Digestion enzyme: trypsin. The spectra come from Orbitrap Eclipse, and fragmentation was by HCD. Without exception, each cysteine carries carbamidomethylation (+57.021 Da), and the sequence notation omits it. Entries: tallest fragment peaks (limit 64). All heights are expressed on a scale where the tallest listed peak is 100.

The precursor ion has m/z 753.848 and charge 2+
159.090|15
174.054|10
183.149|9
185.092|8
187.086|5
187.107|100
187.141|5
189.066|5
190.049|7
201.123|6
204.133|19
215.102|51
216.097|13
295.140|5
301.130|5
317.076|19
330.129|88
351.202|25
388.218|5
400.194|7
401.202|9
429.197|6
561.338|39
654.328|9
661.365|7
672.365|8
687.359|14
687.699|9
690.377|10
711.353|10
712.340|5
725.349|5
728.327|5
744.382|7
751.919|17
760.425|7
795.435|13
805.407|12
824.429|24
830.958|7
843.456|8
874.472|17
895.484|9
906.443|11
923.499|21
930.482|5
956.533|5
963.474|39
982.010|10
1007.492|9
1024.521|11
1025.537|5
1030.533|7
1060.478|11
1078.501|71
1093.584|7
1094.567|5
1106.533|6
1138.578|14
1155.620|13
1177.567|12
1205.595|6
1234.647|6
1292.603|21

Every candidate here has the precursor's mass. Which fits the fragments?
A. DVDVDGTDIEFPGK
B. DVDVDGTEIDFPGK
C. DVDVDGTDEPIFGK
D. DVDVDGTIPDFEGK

Best fit: C
In terms of matched b and y ions, the counts are 11 for A, 10 for B, 13 for C and 10 for D.

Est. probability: 99%
Matched peaks: {"187.11": "a_2+", "204.13": "y_2+", "215.10": "b_2+", "330.13": "b_3+", "351.20": "y_3+", "401.20": "a_4+", "429.20": "b_4+", "561.34": "y_5+", "672.37": "y_6-H2O+", "690.38": "y_6+", "805.41": "y_7+", "906.44": "y_8+", "963.47": "y_9+", "1060.48": "y_10-H2O+", "1078.50": "y_10+", "1177.57": "y_11+", "1292.60": "y_12+"}